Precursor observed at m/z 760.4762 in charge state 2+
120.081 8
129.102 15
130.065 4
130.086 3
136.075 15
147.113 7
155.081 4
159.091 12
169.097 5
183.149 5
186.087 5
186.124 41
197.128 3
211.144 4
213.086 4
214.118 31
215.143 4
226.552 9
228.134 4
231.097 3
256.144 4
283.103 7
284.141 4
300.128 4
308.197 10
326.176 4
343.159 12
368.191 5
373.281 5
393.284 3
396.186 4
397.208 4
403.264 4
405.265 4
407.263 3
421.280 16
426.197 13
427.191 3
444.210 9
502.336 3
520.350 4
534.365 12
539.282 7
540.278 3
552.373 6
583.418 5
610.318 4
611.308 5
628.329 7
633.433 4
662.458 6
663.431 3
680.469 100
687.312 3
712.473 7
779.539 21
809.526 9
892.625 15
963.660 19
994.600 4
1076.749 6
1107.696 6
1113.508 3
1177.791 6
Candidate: NVETLALVPPIILK (0.99)
PTMs: none; Elemental formula: C72H126N16O19; Calculated mass: 1518.9385 Da; Intensity explained: 69%; Bond coverage: 10 of 13; Protein: NADH:ubiquinone oxidoreductase, NADH-binding (51 kD) subunit (Ferpe_1118, H9UCH6); Organism: Fervidobacterium pennivorans; Neutral mass: 1518.938 Da; Termini: one end was not made by the enzyme
Peak identities: 680.469 is y(6), 186.124 is a(2), 214.118 is b(2), 779.539 is y(7), 963.660 is y(9), 421.280 is internal PPII, 892.625 is y(8), 129.102 is y(1)-H2O, 426.197 is b(4)-H2O, 343.159 is b(3), 534.365 is internal PPIIL, 308.197 is internal PPI, 444.210 is b(4), 147.113 is y(1), 539.282 is b(5)-H2O, 628.329 is b(6), 1177.791 is y(11), 1076.749 is y(10), 611.308 is b(6)-NH3, 583.418 is y(5), 183.149 is internal PI-CO, 373.281 is y(3), 213.086 is internal ET-H2O, 610.318 is b(6)-H2O, 211.144 is internal PI, 407.263 is internal LVPP, 130.086 is y(1)-NH3, 197.128 is internal VP, 231.097 is internal ET

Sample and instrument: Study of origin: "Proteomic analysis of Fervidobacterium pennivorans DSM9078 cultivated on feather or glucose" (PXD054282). The biological source of the sample is Fervidobacterium pennivorans DSM 9078. Conditions of this sample: strain: DSM 9078; genome: CP003260. Enzymatic digestion was performed using trypsin. Run on Orbitrap Exploris 480.